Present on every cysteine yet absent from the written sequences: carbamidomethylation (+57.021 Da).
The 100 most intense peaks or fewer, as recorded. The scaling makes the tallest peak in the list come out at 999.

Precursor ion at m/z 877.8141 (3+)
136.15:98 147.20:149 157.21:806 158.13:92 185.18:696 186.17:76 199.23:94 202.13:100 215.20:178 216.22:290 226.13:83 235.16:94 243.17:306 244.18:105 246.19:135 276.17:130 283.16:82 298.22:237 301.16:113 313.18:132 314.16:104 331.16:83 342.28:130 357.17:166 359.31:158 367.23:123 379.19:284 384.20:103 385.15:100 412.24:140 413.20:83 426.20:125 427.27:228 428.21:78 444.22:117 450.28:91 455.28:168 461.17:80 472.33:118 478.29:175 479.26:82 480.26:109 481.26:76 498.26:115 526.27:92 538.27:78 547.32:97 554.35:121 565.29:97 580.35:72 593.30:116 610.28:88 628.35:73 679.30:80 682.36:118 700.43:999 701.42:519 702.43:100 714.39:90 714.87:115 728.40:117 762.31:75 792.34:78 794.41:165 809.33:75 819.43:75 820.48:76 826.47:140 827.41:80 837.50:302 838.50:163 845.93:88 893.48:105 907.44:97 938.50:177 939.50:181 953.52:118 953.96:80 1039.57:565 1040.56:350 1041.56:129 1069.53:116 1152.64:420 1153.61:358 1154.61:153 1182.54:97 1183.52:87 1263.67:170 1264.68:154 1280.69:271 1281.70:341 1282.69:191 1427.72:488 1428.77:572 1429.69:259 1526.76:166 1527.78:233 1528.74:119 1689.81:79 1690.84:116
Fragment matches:
147.20 → y_1
246.19 → y_2
359.31 → y_3
472.33 → y_4
700.43 → y_6
837.50 → y_7
938.50 → y_8
1039.57 → y_9
1152.64 → y_10
1427.72 → y_12
714.87 → y_12^2
1526.76 → y_13
1689.81 → y_14
845.93 → y_14^2
953.52 → y_16^2
185.18 → b_2
298.22 → b_3
427.27 → b_4
628.35 → b_6
455.28 → y_4-NH3
819.43 → y_7-H2O
820.48 → y_7-NH3
1263.67 → y_11-NH3
610.28 → b_6-H2O
157.21 → a_2
1280.69 → y_11 or y_22^2
136.15 → imm(Y)
428.21 → b_4+i
701.42 → y_6+i
838.50 → y_7+i
1040.56 → y_9+i
1153.61 → y_10+i
1264.68 → y_11-NH3+i
Likeliest peptide: AILENSVSQYVFQLTTHPMLLVK
Posterior probability: 99%
Also possible: none in contention
Modified residues: none
Molecular formula: C121H195N29O34S
Cleavages seen: 17 of 22
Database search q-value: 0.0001
Species: Trichodesmium erythraeum
Order not shown by the fragments: A1-I2, N5-S6, S8-Q9, F12-Q13, P18-M19

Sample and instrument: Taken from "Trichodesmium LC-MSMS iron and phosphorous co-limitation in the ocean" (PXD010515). Sample origin: Trichodesmium erythraeum IMS101. Proteins extracted, embedded in polyacrylamide tube gel, reduced, alkylated, trypsin digested, peptides extracted; label-free LC-MS/MS on Orbitrap Fusion. Cleaved with trypsin. MS instrument: Orbitrap Fusion. Expect fragment mass errors of up to 0.5 m/z.